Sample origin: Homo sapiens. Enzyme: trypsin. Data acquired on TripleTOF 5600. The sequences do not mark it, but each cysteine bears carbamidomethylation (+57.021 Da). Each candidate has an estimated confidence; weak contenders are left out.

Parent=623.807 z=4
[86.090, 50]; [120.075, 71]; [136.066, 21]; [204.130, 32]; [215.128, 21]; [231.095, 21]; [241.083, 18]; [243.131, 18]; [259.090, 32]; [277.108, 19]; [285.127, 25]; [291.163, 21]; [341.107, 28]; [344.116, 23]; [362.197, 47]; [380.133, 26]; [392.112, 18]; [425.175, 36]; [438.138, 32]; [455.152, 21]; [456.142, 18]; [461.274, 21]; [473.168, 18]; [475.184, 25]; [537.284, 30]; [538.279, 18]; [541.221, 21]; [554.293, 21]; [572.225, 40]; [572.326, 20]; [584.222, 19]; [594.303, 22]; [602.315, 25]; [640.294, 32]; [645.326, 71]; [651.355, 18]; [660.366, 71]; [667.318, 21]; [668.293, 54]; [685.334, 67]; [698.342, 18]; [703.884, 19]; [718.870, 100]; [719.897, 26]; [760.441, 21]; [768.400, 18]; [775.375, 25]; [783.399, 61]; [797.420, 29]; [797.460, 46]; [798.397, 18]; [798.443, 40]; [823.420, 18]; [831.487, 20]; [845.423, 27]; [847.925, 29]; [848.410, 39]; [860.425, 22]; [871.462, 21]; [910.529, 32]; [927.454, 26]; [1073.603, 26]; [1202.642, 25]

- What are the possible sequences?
  #1 DGNGEVLLEEFSEYIHAQVASGK	99%

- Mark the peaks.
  {"291.16": "y(3)", "344.12": "b(4)", "362.20": "y(4)", "455.15": "b(5)-H2O", "456.14": "b(5)-NH3", "461.27": "y(5)", "473.17": "b(5)", "537.28": "y(10)++", "572.23": "b(6)", "645.33": "y(12)++", "660.37": "y(7)", "667.32": "b(7)-H2O", "668.29": "b(7)-NH3", "718.87": "y(13)++", "783.40": "y(14)++", "797.42": "y(8)", "798.40": "b(8)", "927.45": "b(9)"}

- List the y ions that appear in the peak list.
  y3, y4, y5, y7, y8, y10, y12, y13 and y14.

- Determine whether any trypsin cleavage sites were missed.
  There are none.